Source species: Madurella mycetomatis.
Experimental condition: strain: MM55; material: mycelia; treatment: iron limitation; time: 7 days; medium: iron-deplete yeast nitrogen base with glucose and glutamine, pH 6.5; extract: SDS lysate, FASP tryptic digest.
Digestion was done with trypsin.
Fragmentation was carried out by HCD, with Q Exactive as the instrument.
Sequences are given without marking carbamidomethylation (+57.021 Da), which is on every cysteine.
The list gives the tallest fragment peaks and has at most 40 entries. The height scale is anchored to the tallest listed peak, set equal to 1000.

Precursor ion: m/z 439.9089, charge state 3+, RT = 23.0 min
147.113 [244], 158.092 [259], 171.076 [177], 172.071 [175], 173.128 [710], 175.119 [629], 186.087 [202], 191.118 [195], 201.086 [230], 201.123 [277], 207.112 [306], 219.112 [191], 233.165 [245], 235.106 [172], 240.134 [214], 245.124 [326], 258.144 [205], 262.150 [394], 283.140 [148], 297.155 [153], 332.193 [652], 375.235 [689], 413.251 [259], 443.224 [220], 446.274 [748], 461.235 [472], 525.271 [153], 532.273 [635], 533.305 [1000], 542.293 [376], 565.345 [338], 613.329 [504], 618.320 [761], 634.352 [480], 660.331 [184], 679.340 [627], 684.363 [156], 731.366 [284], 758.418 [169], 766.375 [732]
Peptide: KGNLEAATSALSR
Match probability: 99%
Formula: C54H96N18O20
Theoretical neutral mass: 1316.7048 Da
Mass error: +0.0 ppm
Species: Madurella mycetomatis
Observed mass: 1316.705 Da
Residues whose order the peaks leave open: K1-L4
Interpreted peaks:
147.113 [244] [unknown], 158.092 [259] [y1-NH3], 171.076 [177] [unknown], 172.071 [175] [int. GN], 173.128 [710] [int. LS-CO], 175.119 [629] [y1], 186.087 [202] [unknown], 191.118 [195] [unknown], 201.086 [230] [int. EA], 201.123 [277] [int. LS], 207.112 [306] [unknown], 219.112 [191] [unknown], 233.165 [245] [unknown], 235.106 [172] [unknown], 240.134 [214] [unknown], 245.124 [326] [y2-NH3], 258.144 [205] [unknown], 262.150 [394] [y2], 283.140 [148] [b3-NH3], 297.155 [153] [unknown], 332.193 [652] [unknown], 375.235 [689] [y3], 413.251 [259] [b4], 443.224 [220] [unknown], 446.274 [748] [y4], 461.235 [472] [unknown], 525.271 [153] [b5-NH3], 532.273 [635] [unknown], 533.305 [1000] [y5], 542.293 [376] [b5], 565.345 [338] [unknown], 613.329 [504] [b6], 618.320 [761] [unknown], 634.352 [480] [y6], 660.331 [184] [unknown], 679.340 [627] [unknown], 684.363 [156] [b7], 731.366 [284] [unknown], 758.418 [169] [y8-H2O], 766.375 [732] [unknown]